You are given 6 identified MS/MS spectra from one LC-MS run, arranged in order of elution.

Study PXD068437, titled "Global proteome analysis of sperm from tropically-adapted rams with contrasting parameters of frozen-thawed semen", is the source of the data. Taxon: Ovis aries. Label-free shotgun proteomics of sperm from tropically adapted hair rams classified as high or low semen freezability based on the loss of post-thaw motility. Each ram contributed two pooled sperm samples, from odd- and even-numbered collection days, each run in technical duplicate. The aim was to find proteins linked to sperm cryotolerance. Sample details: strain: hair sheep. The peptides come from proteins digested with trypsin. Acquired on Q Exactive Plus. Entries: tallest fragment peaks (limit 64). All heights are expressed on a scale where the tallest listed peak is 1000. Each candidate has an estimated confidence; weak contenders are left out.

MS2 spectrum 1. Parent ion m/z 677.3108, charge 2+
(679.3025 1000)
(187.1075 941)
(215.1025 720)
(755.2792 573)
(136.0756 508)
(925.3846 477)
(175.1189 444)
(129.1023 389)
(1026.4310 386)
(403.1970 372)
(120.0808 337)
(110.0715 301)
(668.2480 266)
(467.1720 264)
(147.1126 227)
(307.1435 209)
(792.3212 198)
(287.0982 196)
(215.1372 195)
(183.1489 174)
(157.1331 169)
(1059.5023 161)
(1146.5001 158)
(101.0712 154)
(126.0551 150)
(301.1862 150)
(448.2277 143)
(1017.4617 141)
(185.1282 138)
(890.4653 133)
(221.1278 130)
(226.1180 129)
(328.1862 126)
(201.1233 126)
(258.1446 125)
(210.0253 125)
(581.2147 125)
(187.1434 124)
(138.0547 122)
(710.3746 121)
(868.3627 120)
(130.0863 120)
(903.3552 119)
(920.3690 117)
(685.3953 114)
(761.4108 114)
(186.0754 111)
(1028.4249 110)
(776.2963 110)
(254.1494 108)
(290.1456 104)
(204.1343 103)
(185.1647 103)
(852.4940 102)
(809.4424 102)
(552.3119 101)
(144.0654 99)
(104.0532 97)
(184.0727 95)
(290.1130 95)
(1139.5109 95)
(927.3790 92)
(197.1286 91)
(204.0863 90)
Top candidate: DVLTGLSSNC[Carbamidomethyl]C[Carbamidomethyl]K, probability 0.99
Modified residues: carbamidomethylation on C10 and carbamidomethylation on C11; Elemental formula: C53H92N16O21S2
Assigned peaks:
147.1126 → y(1)+
307.1435 → y(2)+
467.1720 → y(3)+
581.2147 → y(4)+
668.2480 → y(5)+
755.2792 → y(6)+
868.3627 → y(7)+
925.3846 → y(8)+
1026.4310 → y(9)+
1139.5109 → y(10)+
215.1025 → b(2)+
328.1862 → b(3)+
129.1023 → y(1)-H2O+
130.0863 → y(1)-NH3+
290.1130 → y(2)-NH3+
187.1075 → a(2)+
258.1446 → int GLS

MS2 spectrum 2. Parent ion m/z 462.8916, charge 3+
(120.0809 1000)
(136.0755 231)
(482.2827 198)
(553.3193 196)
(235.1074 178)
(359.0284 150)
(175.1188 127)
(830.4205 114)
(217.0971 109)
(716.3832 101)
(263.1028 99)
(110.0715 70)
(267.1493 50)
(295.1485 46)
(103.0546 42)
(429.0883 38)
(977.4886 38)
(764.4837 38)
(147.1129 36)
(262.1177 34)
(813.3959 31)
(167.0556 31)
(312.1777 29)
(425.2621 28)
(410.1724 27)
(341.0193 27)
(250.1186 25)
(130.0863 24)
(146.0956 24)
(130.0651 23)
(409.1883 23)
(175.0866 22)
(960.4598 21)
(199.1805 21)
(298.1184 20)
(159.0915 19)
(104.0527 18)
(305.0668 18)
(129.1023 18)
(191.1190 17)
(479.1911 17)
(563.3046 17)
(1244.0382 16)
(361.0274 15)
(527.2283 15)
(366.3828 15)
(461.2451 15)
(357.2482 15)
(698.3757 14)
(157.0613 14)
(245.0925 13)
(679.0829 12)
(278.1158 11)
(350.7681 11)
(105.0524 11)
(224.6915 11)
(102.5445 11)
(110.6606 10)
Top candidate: FDFFNYAGLHR, probability 0.99
Modified residues: none; Elemental formula: C67H87N17O16
Assigned peaks:
175.1188 → y(1)+
312.1777 → y(2)+
425.2621 → y(3)+
482.2827 → y(4)+
553.3193 → y(5)+
716.3832 → y(6)+
830.4205 → y(7)+
977.4886 → y(8)+
263.1028 → b(2)+
410.1724 → b(3)+
295.1485 → y(2)-NH3+
813.3959 → y(7)-NH3+
960.4598 → y(8)-NH3+
245.0925 → b(2)-H2O+
235.1074 → a(2)+
250.1186 → int NY-CO
262.1177 → int FN
278.1158 → int NY
409.1883 → int FFN
110.0715 → H immonium
120.0809 → F immonium
136.0755 → Y immonium

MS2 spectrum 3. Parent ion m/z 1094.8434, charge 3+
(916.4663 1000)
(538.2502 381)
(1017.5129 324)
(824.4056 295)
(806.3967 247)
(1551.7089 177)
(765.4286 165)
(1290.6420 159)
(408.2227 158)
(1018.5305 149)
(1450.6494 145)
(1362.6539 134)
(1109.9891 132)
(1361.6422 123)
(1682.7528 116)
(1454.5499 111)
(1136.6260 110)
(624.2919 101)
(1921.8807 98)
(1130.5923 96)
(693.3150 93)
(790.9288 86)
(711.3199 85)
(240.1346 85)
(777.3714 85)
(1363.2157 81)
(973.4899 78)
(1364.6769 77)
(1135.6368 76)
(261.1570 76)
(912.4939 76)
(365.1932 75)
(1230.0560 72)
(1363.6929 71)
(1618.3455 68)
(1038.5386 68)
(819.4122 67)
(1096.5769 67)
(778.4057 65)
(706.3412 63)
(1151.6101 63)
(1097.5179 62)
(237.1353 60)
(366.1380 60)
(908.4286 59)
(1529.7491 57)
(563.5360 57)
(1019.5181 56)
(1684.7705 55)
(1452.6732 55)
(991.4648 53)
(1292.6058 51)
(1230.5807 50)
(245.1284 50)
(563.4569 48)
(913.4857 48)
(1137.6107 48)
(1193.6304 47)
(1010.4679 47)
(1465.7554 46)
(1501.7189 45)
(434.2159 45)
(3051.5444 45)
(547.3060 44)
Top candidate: VHQQMSLPPDLDPAAMTC[Carbamidomethyl]C[Carbamidomethyl]LTPSGQLC[Carbamidomethyl]VR, probability 0.99
Modified residues: carbamidomethylation on C18, carbamidomethylation on C19 and carbamidomethylation on C27; Elemental formula: C136H224N40O44S5
Assigned peaks:
434.2159 → y(3)+
547.3060 → y(4)+
819.4122 → y(7)+
916.4663 → y(8)+
1017.5129 → y(9)+
1130.5923 → y(10)+
1290.6420 → y(11)+
1450.6494 → y(12)+
1551.7089 → y(13)+
1682.7528 → y(14)+
1921.8807 → y(17)+
1230.0560 → y(22)++
237.1353 → b(2)+
365.1932 → b(3)+
624.2919 → b(5)+
711.3199 → b(6)+
824.4056 → b(7)+
1018.5305 → b(9)+
1361.6422 → b(12)+
1529.7491 → b(14)+
693.3150 → b(6)-H2O+
806.3967 → b(7)-H2O+
908.4286 → b(17)-NH3++
240.1346 → int PAA
538.2502 → int PPDLD
1362.6539 → b(12)+ iso1

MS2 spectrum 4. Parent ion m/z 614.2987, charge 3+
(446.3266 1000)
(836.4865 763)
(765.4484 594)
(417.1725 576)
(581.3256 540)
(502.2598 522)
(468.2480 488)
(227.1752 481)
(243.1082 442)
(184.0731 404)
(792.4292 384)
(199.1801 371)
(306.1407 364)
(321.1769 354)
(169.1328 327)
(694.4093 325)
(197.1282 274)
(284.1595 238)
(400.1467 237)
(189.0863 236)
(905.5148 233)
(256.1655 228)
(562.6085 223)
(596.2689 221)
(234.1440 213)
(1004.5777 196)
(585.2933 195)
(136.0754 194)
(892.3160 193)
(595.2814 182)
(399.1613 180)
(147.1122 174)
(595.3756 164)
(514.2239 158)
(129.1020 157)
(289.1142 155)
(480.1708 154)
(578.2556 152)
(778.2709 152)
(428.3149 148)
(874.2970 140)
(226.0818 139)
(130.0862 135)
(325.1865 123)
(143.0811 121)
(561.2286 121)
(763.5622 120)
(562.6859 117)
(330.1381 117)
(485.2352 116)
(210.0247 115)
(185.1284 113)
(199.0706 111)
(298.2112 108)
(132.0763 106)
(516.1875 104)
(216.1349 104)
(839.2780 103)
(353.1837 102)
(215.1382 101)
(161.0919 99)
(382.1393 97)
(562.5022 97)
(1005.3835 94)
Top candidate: STDTEEDNIAALLFSSK, probability 0.99
Modified residues: none; Elemental formula: C78H125N19O32
Assigned peaks:
147.1122 → y(1)+
234.1440 → y(2)+
321.1769 → y(3)+
161.0919 → y(3)++
468.2480 → y(4)+
581.3256 → y(5)+
694.4093 → y(6)+
765.4484 → y(7)+
836.4865 → y(8)+
189.0863 → b(2)+
778.2709 → b(7)+
892.3160 → b(8)+
1005.3835 → b(9)+
129.1020 → y(1)-H2O+
130.0862 → y(1)-NH3+
216.1349 → y(2)-H2O+
516.1875 → b(5)-H2O+
874.2970 → b(8)-H2O+
256.1655 → int IAA
298.2112 → int ALL

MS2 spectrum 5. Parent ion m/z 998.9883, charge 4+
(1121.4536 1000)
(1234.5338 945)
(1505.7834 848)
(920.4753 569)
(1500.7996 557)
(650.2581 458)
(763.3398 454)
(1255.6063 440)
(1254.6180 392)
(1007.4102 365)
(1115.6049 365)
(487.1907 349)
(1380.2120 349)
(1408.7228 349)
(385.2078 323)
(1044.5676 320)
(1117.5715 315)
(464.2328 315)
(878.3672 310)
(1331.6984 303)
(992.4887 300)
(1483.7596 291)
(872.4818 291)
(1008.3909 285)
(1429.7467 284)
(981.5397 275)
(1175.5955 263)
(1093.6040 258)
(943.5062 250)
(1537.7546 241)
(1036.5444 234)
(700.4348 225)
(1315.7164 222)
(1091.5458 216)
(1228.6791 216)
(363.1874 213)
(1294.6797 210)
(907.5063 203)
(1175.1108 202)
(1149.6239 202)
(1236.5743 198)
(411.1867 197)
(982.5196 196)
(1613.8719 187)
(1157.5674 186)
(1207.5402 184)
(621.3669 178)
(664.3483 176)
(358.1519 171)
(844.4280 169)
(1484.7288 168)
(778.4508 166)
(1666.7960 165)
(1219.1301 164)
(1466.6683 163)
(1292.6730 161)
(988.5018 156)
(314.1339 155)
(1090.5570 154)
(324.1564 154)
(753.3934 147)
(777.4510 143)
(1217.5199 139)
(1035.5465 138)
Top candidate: GYHEYIDENLPPESPYLYGLHPNAEIGFLTVTSEK, probability 0.99
Modified residues: none; Elemental formula: C184H266N42O58
Assigned peaks:
363.1874 → y(3)+
464.2328 → y(4)+
664.3483 → y(6)+
981.5397 → y(9)+
1294.6797 → y(12)+
1408.7228 → y(13)+
1505.7834 → y(14)+
753.3934 → y(14)++
988.5018 → y(18)++
1175.1108 → y(21)++
1331.6984 → y(24)++
1380.2120 → y(25)++
920.4753 → y(25)+++
358.1519 → b(3)+
487.1907 → b(4)+
650.2581 → b(5)+
763.3398 → b(6)+
878.3672 → b(7)+
1007.4102 → b(8)+
1121.4536 → b(9)+
1234.5338 → b(10)+
1036.5444 → y(19)-NH3++
1117.5715 → y(20)-H2O++
1484.7288 → y(27)-H2O++
1217.5199 → b(10)-NH3+
314.1339 → int PES
324.1564 → int PPE
411.1867 → int PPES

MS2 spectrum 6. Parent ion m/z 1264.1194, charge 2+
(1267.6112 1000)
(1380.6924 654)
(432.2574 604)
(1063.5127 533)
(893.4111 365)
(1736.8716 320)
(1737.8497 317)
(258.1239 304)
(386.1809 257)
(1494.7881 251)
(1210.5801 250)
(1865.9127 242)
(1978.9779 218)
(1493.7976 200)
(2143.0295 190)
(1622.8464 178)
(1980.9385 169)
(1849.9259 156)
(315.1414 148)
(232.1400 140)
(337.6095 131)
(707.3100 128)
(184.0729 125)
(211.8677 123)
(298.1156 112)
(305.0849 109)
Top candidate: AWQYLENEILGFGISVC[Carbamidomethyl]DSLGR, probability 0.99
Modified residues: carbamidomethylation on C17; Elemental formula: C113H171N29O35S
Assigned peaks:
232.1400 → y(2)+
432.2574 → y(4)+
707.3100 → y(6)+
893.4111 → y(8)+
1063.5127 → y(10)+
1210.5801 → y(11)+
1267.6112 → y(12)+
1380.6924 → y(13)+
1493.7976 → y(14)+
1622.8464 → y(15)+
1736.8716 → y(16)+
1865.9127 → y(17)+
1978.9779 → y(18)+
258.1239 → b(2)+
386.1809 → b(3)+
1980.9385 → b(17)+
1494.7881 → y(14)+ iso1